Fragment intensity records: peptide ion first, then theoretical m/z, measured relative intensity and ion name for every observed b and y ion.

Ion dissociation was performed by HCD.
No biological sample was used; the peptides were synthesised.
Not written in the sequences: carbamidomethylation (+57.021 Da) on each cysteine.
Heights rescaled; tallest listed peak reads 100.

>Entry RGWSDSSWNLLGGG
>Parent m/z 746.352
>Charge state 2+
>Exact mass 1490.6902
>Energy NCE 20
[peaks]
* [133.06, 3] "y2+"
* [190.08, 13] "y3+"
* [214.13, 2] "b2+"
* [303.17, 28] "y4+"
* [400.21, 2] "b3+"
* [416.25, 7] "y5+"
* [481.71, 1] "b8++"
* [487.24, 1] "b4+"
* [530.29, 4] "y6+"
* [538.73, 31] "b9++"
* [595.27, 100] "b10++"
* [602.27, 3] "b5+"
* [651.81, 42] "b11++"
* [680.33, 27] "b12++"
* [689.30, 3] "b6+"
* [708.84, 11] "b13++"
* [716.37, 2] "y7+"
* [776.33, 5] "b7+"
* [803.40, 1] "y8+"
* [890.44, 1] "y9+"
* [962.41, 8] "b8+"
* [1076.45, 22] "b9+"
* [1092.50, 1] "y11+"
* [1189.54, 39] "b10+"
* [1278.57, 1] "y12+"
* [1302.62, 9] "b11+"
* [1359.64, 1] "b12+"

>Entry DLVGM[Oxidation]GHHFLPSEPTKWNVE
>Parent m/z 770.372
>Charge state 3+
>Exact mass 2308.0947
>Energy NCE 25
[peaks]
* [148.06, 51] "y1+"
* [229.12, 95] "b2+"
* [247.13, 21] "y2+"
* [328.19, 19] "b3+"
* [385.21, 8] "b4+"
* [432.20, 6] "b8++"
* [437.23, 25] "y7++"
* [505.73, 44] "b9++"
* [547.25, 5] "y4+"
* [562.27, 100] "b10++"
* [593.79, 99] "y10++"
* [610.80, 13] "b11++"
* [650.33, 17] "y11++"
* [654.31, 11] "b12++"
* [718.84, 66] "b13++"
* [767.36, 10] "b14++"
* [792.40, 9] "y13++"
* [873.45, 62] "y7+"
* [881.93, 11] "b16++"
* [889.44, 25] "y15++"
* [991.46, 71] "y17++"
* [1002.49, 9] "y8+"
* [1010.45, 12] "b9+"
* [1031.99, 19] "b18++"
* [1041.00, 44] "y18++"
* [1081.53, 18] "b19++"
* [1089.52, 15] "y9+"
* [1123.54, 48] "b10+"
* [1186.57, 47] "y10+"

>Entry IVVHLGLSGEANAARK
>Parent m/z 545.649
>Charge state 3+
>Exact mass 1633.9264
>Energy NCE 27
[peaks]
* [147.11, 34] "y1+"
* [213.16, 48] "b2+"
* [280.17, 5] "y5++"
* [312.23, 5] "b3+"
* [315.69, 23] "y6++"
* [374.25, 7] "y3+"
* [408.72, 8] "y8++"
* [445.29, 12] "y4+"
* [449.29, 11] "b4+"
* [452.24, 12] "y9++"
* [503.29, 9] "b10++"
* [537.29, 55] "y11++"
* [559.33, 25] "y5+"
* [562.37, 10] "b5+"
* [593.83, 42] "y12++"
* [595.83, 8] "b12++"
* [619.39, 4] "b6+"
* [630.37, 16] "y6+"
* [631.35, 5] "b13++"
* [662.36, 69] "y13++"
* [666.87, 9] "b14++"
* [711.89, 100] "y14++"
* [732.48, 8] "b7+"
* [744.92, 9] "b15++"
* [816.43, 4] "y8+"
* [876.53, 6] "b9+"
* [903.46, 5] "y9+"
* [1005.57, 15] "b10+"
* [1073.57, 5] "y11+"
* [1076.61, 6] "b11+"
* [1186.65, 4] "y12+"

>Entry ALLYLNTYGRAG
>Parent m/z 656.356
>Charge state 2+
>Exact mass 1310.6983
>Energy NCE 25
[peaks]
* [147.08, 1] "y2+"
* [185.13, 58] "b2+"
* [298.21, 74] "b3+"
* [303.18, 7] "y3+"
* [360.20, 23] "y4+"
* [369.68, 1] "y7++"
* [426.22, 3] "y8++"
* [461.28, 39] "b4+"
* [507.75, 10] "y9++"
* [523.26, 26] "y5+"
* [564.30, 25] "y10++"
* [574.36, 15] "b5+"
* [583.32, 11] "b10++"
* [618.84, 3] "b11++"
* [620.84, 2] "y11++"
* [624.31, 30] "y6+"
* [688.40, 3] "b6+"
* [738.35, 100] "y7+"
* [789.45, 4] "b7+"
* [851.44, 84] "y8+"
* [952.51, 1] "b8+"
* [1009.54, 1] "b9+"
* [1014.50, 76] "y9+"
* [1127.58, 27] "y10+"
* [1165.64, 1] "b10+"
* [1240.67, 1] "y11+"

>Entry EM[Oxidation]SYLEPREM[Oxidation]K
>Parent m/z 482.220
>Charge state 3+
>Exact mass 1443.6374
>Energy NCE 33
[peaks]
* [147.11, 9] "y1+"
* [277.09, 8] "b2+"
* [290.15, 1] "y4++"
* [294.15, 15] "y2+"
* [338.68, 100] "y5++"
* [364.12, 2] "b3+"
* [403.20, 25] "y6++"
* [423.19, 1] "y3+"
* [459.74, 78] "y7++"
* [527.18, 1] "b4+"
* [541.27, 34] "y8++"
* [579.29, 2] "y4+"
* [584.79, 58] "y9++"
* [676.34, 93] "y5+"
* [805.39, 32] "y6+"
* [918.47, 28] "y7+"
* [1022.46, 2] "b8+"
* [1081.53, 1] "y8+"
* [1168.57, 1] "y9+"

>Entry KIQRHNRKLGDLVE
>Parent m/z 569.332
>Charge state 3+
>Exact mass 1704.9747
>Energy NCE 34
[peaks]
* [148.06, 58] "y1+"
* [242.19, 2] "b2+"
* [247.13, 15] "y2+"
* [332.21, 1] "b5++"
* [467.28, 2] "b7++"
* [526.35, 1] "b4+"
* [531.33, 2] "b8++"
* [587.87, 1] "b9++"
* [673.89, 100] "b11++"
* [730.43, 62] "b12++"
* [779.97, 29] "b13++"
* [789.45, 2] "y13++"

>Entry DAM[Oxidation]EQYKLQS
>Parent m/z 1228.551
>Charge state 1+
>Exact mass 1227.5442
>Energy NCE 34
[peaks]
* [187.07, 11] "b2+"
* [234.11, 12] "y2+"
* [334.11, 69] "b3+"
* [347.19, 11] "y3+"
* [463.15, 72] "b4+"
* [475.29, 100] "y4+"
* [591.21, 75] "b5+"
* [638.35, 49] "y5+"
* [754.27, 69] "b6+"
* [766.41, 11] "y6+"
* [895.45, 7] "y7+"
* [995.45, 60] "b8+"
* [1123.51, 23] "b9+"

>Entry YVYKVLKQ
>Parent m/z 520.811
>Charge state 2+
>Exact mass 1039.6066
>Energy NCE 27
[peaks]
* [147.08, 67] "y1+"
* [263.14, 40] "b2+"
* [275.17, 14] "y2+"
* [388.26, 8] "y3+"
* [389.74, 25] "y6++"
* [426.20, 5] "b3+"
* [439.28, 12] "y7++"
* [447.78, 4] "b7++"
* [487.32, 10] "y4+"
* [554.30, 5] "b4+"
* [615.42, 14] "y5+"
* [653.37, 20] "b5+"
* [766.45, 24] "b6+"
* [778.48, 100] "y6+"
* [877.55, 10] "y7+"
* [894.54, 19] "b7+"

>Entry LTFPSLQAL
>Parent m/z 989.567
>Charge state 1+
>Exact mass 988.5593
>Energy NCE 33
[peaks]
* [132.10, 17] "y1+"
* [203.14, 3] "y2+"
* [215.14, 8] "b2+"
* [331.20, 24] "y3+"
* [362.21, 8] "b3+"
* [444.28, 6] "y4+"
* [459.26, 6] "b4+"
* [546.29, 10] "b5+"
* [628.37, 100] "y6+"
* [659.38, 8] "b6+"
* [775.43, 28] "y7+"
* [787.43, 6] "b7+"
* [858.47, 4] "b8+"

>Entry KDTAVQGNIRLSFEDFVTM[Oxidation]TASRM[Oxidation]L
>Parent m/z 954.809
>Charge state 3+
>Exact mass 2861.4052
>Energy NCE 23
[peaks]
* [244.13, 26] "b2+"
* [279.14, 22] "y2+"
* [345.18, 15] "b3+"
* [416.21, 16] "b4+"
* [435.24, 18] "y3+"
* [515.28, 29] "b5+"
* [522.27, 18] "y4+"
* [593.31, 17] "y5+"
* [643.34, 23] "b6+"
* [694.36, 25] "y6+"
* [780.41, 18] "b14++"
* [837.93, 100] "b15++"
* [841.39, 20] "y7+"
* [911.46, 70] "b16++"
* [927.49, 24] "b9+"
* [942.44, 57] "y8+"
* [960.99, 52] "b17++"
* [1011.52, 28] "b18++"
* [1041.51, 21] "y9+"
* [1110.54, 38] "y19++"
* [1171.08, 21] "b21++"
* [1174.57, 31] "y20++"
* [1188.58, 19] "y10+"
* [1310.15, 31] "y23++"

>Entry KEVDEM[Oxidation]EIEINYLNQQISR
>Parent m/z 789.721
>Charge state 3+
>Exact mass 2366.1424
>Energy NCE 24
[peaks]
* [175.12, 28] "y1+"
* [262.15, 41] "y2+"
* [375.24, 17] "y3+"
* [503.29, 24] "y4+"
* [560.25, 16] "b9++"
* [568.30, 12] "y9++"
* [673.81, 31] "b11++"
* [745.40, 100] "y6+"
* [755.34, 53] "b12++"
* [858.48, 59] "y7+"
* [877.36, 23] "b7+"
* [990.44, 31] "b8+"
* [1021.54, 38] "y8+"
* [1055.51, 15] "y17++"
* [1119.49, 61] "b9+"
* [1135.59, 25] "y9+"
* [1232.57, 29] "b10+"
* [1346.61, 25] "b11+"
* [1377.71, 14] "y11+"
* [1509.68, 16] "b12+"

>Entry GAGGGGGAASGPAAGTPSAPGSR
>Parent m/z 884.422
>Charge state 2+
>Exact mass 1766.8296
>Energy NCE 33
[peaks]
* [129.07, 2] "b2+"
* [175.12, 7] "y1+"
* [186.09, 3] "b3+"
* [243.11, 5] "b4+"
* [262.15, 2] "y2+"
* [300.13, 7] "b5+"
* [319.17, 4] "y3+"
* [357.15, 11] "b6+"
* [414.17, 5] "b7+"
* [416.23, 80] "y4+"
* [485.21, 12] "b8+"
* [487.26, 13] "y5+"
* [534.78, 5] "y12++"
* [556.25, 9] "b9+"
* [563.29, 1] "y13++"
* [574.29, 6] "y6+"
* [643.28, 6] "b10+"
* [671.35, 100] "y7+"
* [700.30, 5] "b11+"
* [772.39, 13] "y8+"
* [797.35, 3] "b12+"
* [820.39, 1] "y21++"
* [829.42, 57] "y9+"
* [868.39, 4] "b13+"
* [900.45, 28] "y10+"
* [939.43, 4] "b14+"
* [971.49, 6] "y11+"
* [996.45, 1] "b15+"
* [1068.54, 49] "y12+"
* [1097.50, 3] "b16+"
* [1125.56, 57] "y13+"
* [1212.60, 65] "y14+"
* [1281.58, 1] "b18+"
* [1283.63, 40] "y15+"
* [1352.62, 1] "b19+"
* [1354.67, 8] "y16+"
* [1411.69, 5] "y17+"
* [1468.71, 3] "y18+"
* [1525.74, 2] "y19+"

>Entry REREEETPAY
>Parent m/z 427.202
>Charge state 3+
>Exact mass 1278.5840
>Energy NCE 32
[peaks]
* [182.08, 86] "y1+"
* [286.15, 8] "b2+"
* [350.67, 23] "b5++"
* [415.19, 57] "b6++"
* [465.72, 100] "b7++"
* [514.24, 39] "b8++"
* [549.76, 50] "b9++"